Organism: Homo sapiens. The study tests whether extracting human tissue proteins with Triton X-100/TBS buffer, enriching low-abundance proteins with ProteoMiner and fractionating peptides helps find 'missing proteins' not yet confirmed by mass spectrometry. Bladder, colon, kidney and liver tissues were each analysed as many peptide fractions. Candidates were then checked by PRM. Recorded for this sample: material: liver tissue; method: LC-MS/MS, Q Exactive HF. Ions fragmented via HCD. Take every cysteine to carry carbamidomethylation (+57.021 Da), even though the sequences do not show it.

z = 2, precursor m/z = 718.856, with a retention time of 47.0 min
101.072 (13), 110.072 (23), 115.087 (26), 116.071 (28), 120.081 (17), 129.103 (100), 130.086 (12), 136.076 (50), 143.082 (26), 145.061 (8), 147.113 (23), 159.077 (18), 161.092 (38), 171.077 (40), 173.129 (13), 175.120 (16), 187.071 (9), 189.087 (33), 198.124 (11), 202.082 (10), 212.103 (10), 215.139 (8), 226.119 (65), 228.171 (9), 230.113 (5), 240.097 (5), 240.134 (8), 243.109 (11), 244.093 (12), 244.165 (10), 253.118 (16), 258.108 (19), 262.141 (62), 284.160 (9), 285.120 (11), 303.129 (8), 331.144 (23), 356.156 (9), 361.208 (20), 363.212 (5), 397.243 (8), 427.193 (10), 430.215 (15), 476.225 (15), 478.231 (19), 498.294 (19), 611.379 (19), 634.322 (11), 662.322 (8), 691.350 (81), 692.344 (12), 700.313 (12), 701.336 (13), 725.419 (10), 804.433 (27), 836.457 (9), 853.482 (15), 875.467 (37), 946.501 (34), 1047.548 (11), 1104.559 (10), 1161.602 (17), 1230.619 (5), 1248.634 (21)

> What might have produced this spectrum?
#1 STSGGTAALGCLVKD, probability 0.99

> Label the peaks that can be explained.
[(161.092, "a2"), (171.077, "b2-H2O"), (189.087, "b2"), (202.082, "internal SGG"), (212.103, "internal GTA-H2O"), (230.113, "internal GTA"), (258.108, "b3-H2O"), (262.141, "y2"), (303.129, "internal TSGG"), (331.144, "internal LGC"), (361.208, "y3"), (430.215, "internal GCLV"), (634.322, "y5"), (691.350, "y6"), (804.433, "y7"), (875.467, "y8"), (946.501, "y9"), (1047.548, "y10"), (1104.559, "y11"), (1161.602, "y12"), (1230.619, "y13-H2O"), (1248.634, "y13")]

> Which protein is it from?
Immunoglobulin gamma-1 heavy chain (P0DOX5), residues 136 to 150; the same sequence is also encoded elsewhere (other genes: 2).

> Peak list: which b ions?
b2.

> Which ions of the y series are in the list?
y2, y3, y5, y6, y7, y8, y9, y10, y11, y12 and y13.

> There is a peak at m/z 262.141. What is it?
Ion y2 is the peak at m/z 262.141: the last 2 residues (KD), charge 1+.